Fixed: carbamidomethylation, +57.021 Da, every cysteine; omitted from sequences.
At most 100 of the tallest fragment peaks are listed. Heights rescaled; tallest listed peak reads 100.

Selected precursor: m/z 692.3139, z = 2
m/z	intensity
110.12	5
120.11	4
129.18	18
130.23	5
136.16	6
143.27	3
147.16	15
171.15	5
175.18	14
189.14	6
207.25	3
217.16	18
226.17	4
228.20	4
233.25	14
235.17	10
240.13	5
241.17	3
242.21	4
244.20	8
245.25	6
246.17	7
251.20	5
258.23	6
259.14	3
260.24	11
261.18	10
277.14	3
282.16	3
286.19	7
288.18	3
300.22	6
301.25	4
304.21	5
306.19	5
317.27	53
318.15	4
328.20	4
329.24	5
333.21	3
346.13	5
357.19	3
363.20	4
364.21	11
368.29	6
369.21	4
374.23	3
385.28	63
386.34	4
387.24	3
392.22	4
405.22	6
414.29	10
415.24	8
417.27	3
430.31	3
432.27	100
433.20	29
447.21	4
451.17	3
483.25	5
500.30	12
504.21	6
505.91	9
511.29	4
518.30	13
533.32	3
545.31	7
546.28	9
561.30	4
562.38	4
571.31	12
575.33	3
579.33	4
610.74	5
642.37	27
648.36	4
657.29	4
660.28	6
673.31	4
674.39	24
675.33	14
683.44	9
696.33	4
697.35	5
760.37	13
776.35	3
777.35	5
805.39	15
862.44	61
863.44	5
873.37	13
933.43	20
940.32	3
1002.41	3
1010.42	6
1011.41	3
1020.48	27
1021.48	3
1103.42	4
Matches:
- SEM(ox)SAGYAADPIR (prob. 99%)
Molecular formula: C57H90N16O22S | Calculated mass: 1382.6136 Da | Precursor error: -0.3 ppm | Intensity explained: 36% | Source protein: Uncharacterized protein (SPN3US_0030, G5DEC3) | Observed mass: 1382.613 Da
Peak labels: y1 175.18; y2 288.18; y3 385.28; y4 500.30; y5 571.31; y6 642.37; y7 805.39; y8 862.44; y9 933.43; y10 1020.48; b2 217.16; b3 364.21; b4 451.17; b6 579.33; y3-NH3 368.29; y4-NH3 483.25; b3-H2O 346.13; b5-H2O 504.21; b6-H2O 561.30; a2 189.14; precursor-H2O(2+) 683.44; imm. Y 136.16; y3+i 386.34; y8+i 863.44; y10+i 1021.48

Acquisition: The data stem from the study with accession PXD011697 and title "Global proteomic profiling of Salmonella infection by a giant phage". The sample was sourced from Salmonella phage SPN3US. Recorded for this sample: material: cells; medium: M9CA medium with glucose. Proteins were digested with trypsin. Instrument for these spectra: Orbitrap Fusion Lumos. Fragment m/z values are accurate only to about 0.5.